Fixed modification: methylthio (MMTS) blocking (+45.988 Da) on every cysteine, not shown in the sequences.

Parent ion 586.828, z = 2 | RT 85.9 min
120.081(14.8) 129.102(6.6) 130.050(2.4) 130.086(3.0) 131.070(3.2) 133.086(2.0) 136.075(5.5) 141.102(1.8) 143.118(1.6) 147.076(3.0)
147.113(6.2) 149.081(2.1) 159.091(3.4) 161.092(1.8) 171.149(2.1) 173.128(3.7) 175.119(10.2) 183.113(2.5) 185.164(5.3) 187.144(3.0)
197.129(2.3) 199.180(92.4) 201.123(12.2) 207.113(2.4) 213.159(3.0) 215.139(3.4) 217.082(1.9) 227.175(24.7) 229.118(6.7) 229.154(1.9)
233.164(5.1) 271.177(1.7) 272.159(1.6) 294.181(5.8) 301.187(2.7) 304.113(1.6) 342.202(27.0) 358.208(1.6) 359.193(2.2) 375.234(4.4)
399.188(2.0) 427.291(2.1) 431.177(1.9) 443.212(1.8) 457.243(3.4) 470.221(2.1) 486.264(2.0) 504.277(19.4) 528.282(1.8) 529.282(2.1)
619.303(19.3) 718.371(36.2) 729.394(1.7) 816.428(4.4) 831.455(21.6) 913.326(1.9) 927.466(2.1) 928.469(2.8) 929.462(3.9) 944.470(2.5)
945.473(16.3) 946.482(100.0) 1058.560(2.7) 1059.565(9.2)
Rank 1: LIDIVDESIR, very high
Mods: none
Molecular formula: C51H89N13O18
Theoretical neutral mass: 1171.6449 Da
Explained intensity: 75%
Bonds covered: 8 of 9
Residues whose order the peaks leave open: S8-I9
Peak annotations:
ion	m/z
int. SI-CO	173.128
y1	175.119
int. SI-H2O	183.113
int. IV-CO	185.164
a2	199.180
int. SI	201.123
int. IV	213.159
int. ES	217.082
b2	227.175
int. ID	229.118
y2-NH3	271.177
b3	342.202
y3-NH3	358.208
y3	375.234
int. VDES	431.177
int. DIVD	443.212
y4-H2O	486.264
y4	504.277
y5	619.303
y6	718.371
y7	831.455
y8-H2O	928.469
y8-NH3	929.462
y8	946.482
y9	1059.565

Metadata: The origin of the sample is Marchantia polymorpha. Digestion of the proteins employed trypsin. Fragment spectra were generated by HCD and measured on Orbitrap Exploris 480.